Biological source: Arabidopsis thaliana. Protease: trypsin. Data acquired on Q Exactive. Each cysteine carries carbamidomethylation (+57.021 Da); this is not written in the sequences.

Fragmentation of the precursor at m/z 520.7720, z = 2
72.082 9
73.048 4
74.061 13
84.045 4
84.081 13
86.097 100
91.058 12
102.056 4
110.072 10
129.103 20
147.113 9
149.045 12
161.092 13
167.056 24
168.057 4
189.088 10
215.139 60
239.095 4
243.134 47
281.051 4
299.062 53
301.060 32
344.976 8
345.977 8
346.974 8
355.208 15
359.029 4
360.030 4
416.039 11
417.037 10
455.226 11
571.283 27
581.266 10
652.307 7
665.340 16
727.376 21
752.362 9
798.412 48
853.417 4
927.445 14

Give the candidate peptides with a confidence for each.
{"IEAGVSEHAK": "confident, 99%"}

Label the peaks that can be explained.
* 147.113 = y_1
* 355.208 = y_3
* 571.283 = y_5
* 727.376 = y_7
* 798.412 = y_8
* 927.445 = y_9
* 243.134 = b_2
* 129.103 = y_1-H2O
* 455.226 = y_9-H2O^2+
* 215.139 = a_2
* 72.082 = imm(V)
* 84.045 = imm(E-H2O)
* 84.081 = imm(K-NH3)
* 86.097 = imm(L/I)
* 102.056 = imm(E)
* 110.072 = imm(H)